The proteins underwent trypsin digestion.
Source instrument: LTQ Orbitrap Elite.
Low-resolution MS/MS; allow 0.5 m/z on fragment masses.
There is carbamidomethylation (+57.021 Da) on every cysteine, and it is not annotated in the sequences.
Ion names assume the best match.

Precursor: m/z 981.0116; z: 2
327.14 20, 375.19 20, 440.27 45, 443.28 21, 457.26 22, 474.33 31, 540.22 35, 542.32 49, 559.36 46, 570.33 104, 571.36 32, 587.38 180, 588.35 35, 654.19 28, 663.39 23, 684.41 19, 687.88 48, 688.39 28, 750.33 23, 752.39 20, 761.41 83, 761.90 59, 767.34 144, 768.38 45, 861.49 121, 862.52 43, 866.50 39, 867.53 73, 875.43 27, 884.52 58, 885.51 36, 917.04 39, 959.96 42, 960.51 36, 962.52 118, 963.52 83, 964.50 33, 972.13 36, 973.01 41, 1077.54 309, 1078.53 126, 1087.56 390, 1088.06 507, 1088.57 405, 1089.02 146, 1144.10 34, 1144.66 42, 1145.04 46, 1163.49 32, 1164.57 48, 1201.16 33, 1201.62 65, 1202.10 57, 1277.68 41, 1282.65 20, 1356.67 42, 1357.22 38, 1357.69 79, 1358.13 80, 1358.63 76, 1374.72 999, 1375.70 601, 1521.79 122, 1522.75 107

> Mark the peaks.
663.39 -> y6, 861.49 -> y8, 962.52 -> y9, 1077.54 -> y10, 1277.68 -> y12, 1374.72 -> y13, 687.88 -> y13(2+), 1521.79 -> y14, 761.41 -> y14(2+), 440.27 -> b4, 587.38 -> b5, 684.41 -> b6, 884.52 -> b8, 1356.67 -> y13-H2O, 1357.69 -> y13-NH3, 570.33 -> b5-NH3, 867.53 -> b8-NH3, 559.36 -> a5, 972.13 -> p-H2O(2+), 571.36 -> b5-NH3 isotope, 588.35 -> b5 isotope, 862.52 -> y8 isotope, 885.51 -> b8 isotope, 963.52 -> y9 isotope, 1078.53 -> y10 isotope, 1375.70 -> y13 isotope, 1522.75 -> y14 isotope

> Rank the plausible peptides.
* VLNIFPSIDTPTCAASVR (confident, 99%)

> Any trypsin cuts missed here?
Zero missed sites.